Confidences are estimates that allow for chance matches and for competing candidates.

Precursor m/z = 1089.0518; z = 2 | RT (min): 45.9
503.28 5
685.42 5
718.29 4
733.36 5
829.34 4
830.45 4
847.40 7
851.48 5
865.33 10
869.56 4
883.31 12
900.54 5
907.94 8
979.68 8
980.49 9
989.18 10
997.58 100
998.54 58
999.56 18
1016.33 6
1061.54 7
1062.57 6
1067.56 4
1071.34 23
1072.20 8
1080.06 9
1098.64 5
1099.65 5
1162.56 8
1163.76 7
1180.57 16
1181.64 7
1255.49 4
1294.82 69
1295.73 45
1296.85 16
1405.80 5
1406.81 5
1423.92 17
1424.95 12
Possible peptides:
1. SLYSSSEEPVTPPSNVKVEK | 99%
Modifications: none; Calculated mass: 2176.0899 Da; Error: -0.4 ppm; Share of listed intensity explained: 74%; Source protein: Cell surface protein cwp19 (cwp19, Q183K2); Organism: Clostridioides difficile; Measured neutral mass: 2176.089 Da; Stretches of unproven order: S1-L2, Y3-E7, P13-V16, K17-K20
Interpreted peaks:
m/z 503.28: y4
m/z 865.33: b8-H2O
m/z 883.31: b8
m/z 900.54: y8
m/z 979.68: y9-H2O
m/z 980.49: b9
m/z 989.18: y18^2
m/z 997.58: y9
m/z 998.54: y9+i
m/z 1061.54: b10-H2O
m/z 1080.06: precursor-H2O^2
m/z 1098.64: y10
m/z 1162.56: b11-H2O
m/z 1180.57: b11
m/z 1181.64: b11+i
m/z 1294.82: y12
m/z 1295.73: y12+i
m/z 1405.80: y13-H2O
m/z 1406.81: y13-NH3
m/z 1423.92: y13
m/z 1424.95: y13+i

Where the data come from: The biological source of the sample is Clostridioides difficile 630. The sample: strain: 630Δerm; material: cells; extract: cytosolic protein fraction; medium: brain heart infusion (BHI) complex medium; time: late exponential phase; internal standard: 15N-labelled cells grown on 15N-CDCM. Cleaved with trypsin. Spectra were recorded on LTQ Orbitrap Velos using CID fragmentation. Fragment tolerance: 0.5 m/z.